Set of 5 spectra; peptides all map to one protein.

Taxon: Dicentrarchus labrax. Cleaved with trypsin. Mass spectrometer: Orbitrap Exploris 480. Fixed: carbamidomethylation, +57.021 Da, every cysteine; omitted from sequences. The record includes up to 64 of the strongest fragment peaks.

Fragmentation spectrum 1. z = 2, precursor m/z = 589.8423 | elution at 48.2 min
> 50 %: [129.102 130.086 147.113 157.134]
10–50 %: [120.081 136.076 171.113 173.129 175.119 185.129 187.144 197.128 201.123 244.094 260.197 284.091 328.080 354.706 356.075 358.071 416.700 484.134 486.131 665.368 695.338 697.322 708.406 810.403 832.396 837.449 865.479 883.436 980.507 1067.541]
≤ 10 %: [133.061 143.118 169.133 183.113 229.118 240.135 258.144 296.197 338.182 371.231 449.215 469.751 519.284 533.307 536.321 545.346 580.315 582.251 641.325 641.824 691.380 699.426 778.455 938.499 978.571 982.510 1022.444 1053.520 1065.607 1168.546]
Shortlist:
#1 LSLSLEKFNK (prob. 99%)
Assigned peaks: 120.081 -> imm. F, 129.102 -> y1-H2O, 130.086 -> y1-NH3, 147.113 -> y1, 173.129 -> a2, 183.113 -> b2-H2O, 201.123 -> b2, 296.197 -> b3-H2O, 371.231 -> internal-LEK, 533.307 -> y9^2, 536.321 -> y4, 665.368 -> y5, 778.455 -> y6, 865.479 -> y7, 978.571 -> y8, 1065.607 -> y9

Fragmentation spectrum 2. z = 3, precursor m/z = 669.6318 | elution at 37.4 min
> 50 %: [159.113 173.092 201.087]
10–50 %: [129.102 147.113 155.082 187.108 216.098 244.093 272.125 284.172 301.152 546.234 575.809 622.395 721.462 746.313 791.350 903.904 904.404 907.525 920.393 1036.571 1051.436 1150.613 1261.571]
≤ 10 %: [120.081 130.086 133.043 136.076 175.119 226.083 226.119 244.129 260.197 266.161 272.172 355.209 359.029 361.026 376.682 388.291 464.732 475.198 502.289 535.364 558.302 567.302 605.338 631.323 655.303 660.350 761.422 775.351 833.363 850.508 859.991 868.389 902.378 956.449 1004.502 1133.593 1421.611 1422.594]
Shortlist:
#1 AEAADKCPLMECEFAHK (prob. 99%)
Assigned peaks: 120.081 -> imm. F, 129.102 -> y1-H2O, 130.086 -> y1-NH3, 133.043 -> imm. C(cam), 147.113 -> y1, 173.092 -> a2, 201.087 -> b2, 244.129 -> a3, 266.161 -> y2-H2O, 272.125 -> b3, 284.172 -> y2, 355.209 -> y3, 475.198 -> internal-ADKC, 631.323 -> y5, 746.313 -> b7, 775.351 -> y12^2, 791.350 -> y6, 868.389 -> y14^2, 902.378 -> y7-H2O, 903.904 -> y15^2, 904.404 -> y15^2 isotope, 920.393 -> y7, 956.449 -> b9, 1051.436 -> y8, 1261.571 -> y10, 1421.611 -> y11

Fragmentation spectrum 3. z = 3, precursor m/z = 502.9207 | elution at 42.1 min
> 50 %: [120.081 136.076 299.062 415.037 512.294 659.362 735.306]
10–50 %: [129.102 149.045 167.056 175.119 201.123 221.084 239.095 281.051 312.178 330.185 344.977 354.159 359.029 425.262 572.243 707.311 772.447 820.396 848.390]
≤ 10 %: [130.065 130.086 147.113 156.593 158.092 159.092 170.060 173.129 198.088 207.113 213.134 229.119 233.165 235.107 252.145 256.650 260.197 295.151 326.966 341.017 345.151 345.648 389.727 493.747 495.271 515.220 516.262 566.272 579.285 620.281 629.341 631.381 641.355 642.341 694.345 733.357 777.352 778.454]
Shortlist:
#1 DRQDGYIFSLHR (prob. 99%)
Assigned peaks: 120.081 -> imm. F, 136.076 -> imm. Y, 156.593 -> y2^2, 158.092 -> y1-NH3, 173.129 -> internal-SL-CO, 175.119 -> y1, 201.123 -> internal-SL, 207.113 -> internal-FS-CO, 213.134 -> y3^2, 235.107 -> internal-FS, 256.650 -> y4^2, 295.151 -> y2-NH3, 312.178 -> y2, 330.185 -> y5^2, 425.262 -> y3, 495.271 -> y4-NH3, 512.294 -> y4, 515.220 -> b4, 572.243 -> b5, 641.355 -> y5-H2O, 642.341 -> y5-NH3, 659.362 -> y5, 707.311 -> a6, 735.306 -> b6, 772.447 -> y6, 820.396 -> a7, 848.390 -> b7

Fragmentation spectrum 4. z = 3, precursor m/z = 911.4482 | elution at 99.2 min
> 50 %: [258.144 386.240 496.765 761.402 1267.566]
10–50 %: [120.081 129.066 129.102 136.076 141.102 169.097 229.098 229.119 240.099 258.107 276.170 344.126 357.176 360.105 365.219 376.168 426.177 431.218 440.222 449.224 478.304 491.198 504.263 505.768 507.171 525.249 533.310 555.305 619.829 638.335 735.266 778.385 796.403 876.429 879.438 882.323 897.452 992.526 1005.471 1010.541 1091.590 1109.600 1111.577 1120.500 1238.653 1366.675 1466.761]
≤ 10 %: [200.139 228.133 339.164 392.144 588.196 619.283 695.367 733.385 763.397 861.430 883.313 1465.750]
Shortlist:
#1 CPPAVIGTTLVEQVFN[+0.9840]EDPMFKPAA (prob. 99%)
Assigned peaks: 120.081 -> imm. F, 141.102 -> internal-PA-CO, 169.097 -> internal-PA, 200.139 -> internal-QV-CO, 228.133 -> internal-QV, 229.119 -> internal-VE, 240.099 -> internal-EQ-H2O, 258.107 -> internal-EQ, 258.144 -> y3, 276.170 -> internal-FK, 339.164 -> internal-VEQ-H2O, 344.126 -> internal-DPM, 357.176 -> internal-VEQ, 360.105 -> internal-N[+0.9840]ED, 365.219 -> internal-PPAV, 376.168 -> internal-PMF, 386.240 -> y4, 392.144 -> internal-FN[+0.9840]E, 426.177 -> b4, 478.304 -> internal-PPAVI, 491.198 -> internal-DPMF, 504.263 -> internal-PMFK, 507.171 -> internal-FN[+0.9840]ED, 525.249 -> b5, 533.310 -> y5, 638.335 -> b6, 761.402 -> y7, 778.385 -> b8-H2O, 796.403 -> b8, 876.429 -> y8, 879.438 -> b9-H2O, 897.452 -> b9, 992.526 -> b10-H2O, 1005.471 -> y9, 1010.541 -> b10, 1091.590 -> b11-H2O, 1109.600 -> b11, 1120.500 -> y10, 1238.653 -> b12, 1267.566 -> y11, 1366.675 -> precursor^2

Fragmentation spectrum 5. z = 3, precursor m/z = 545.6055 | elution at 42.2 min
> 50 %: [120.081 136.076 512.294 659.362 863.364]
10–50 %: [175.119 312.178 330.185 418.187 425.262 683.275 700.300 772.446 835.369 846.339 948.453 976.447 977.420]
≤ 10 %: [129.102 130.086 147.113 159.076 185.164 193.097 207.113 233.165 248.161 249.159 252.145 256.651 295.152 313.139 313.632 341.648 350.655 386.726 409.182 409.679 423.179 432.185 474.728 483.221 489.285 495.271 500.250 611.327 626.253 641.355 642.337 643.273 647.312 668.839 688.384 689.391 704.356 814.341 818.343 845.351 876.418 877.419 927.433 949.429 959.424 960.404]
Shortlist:
#1 QDRQDGYIFSLHR (prob. 99%)
Assigned peaks: 120.081 -> imm. F, 136.076 -> imm. Y, 175.119 -> y1, 256.651 -> y4^2, 295.152 -> y2-NH3, 312.178 -> y2, 313.139 -> b5-H2O^2, 313.632 -> b5-NH3^2, 330.185 -> y5^2, 341.648 -> b6-H2O^2, 350.655 -> b6^2, 386.726 -> y6^2, 423.179 -> b7-H2O^2, 425.262 -> y3, 432.185 -> b7^2, 495.271 -> y4-NH3, 512.294 -> y4, 626.253 -> b5-NH3, 641.355 -> y5-H2O, 642.337 -> y5-NH3, 643.273 -> b5, 659.362 -> y5, 683.275 -> b6-NH3, 700.300 -> b6, 772.446 -> y6, 835.369 -> a7, 845.351 -> b7-H2O, 846.339 -> b7-NH3, 863.364 -> b7, 948.453 -> a8, 959.424 -> b8-NH3, 976.447 -> b8

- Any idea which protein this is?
  Cystatin fetuin-B-type domain-containing protein (A0A8P4G3X5).

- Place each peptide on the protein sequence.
  QDRQDGYIFSLHR (51-63), DRQDGYIFSLHR (52-63), LSLSLEKFNK (167-176), AEAADKCPLMECEFAHK (217-233), CPPAVIGTTLVEQVFNEDPMFKPAA (484-508).

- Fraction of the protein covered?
  That is 65 of 508 residues, so 13%.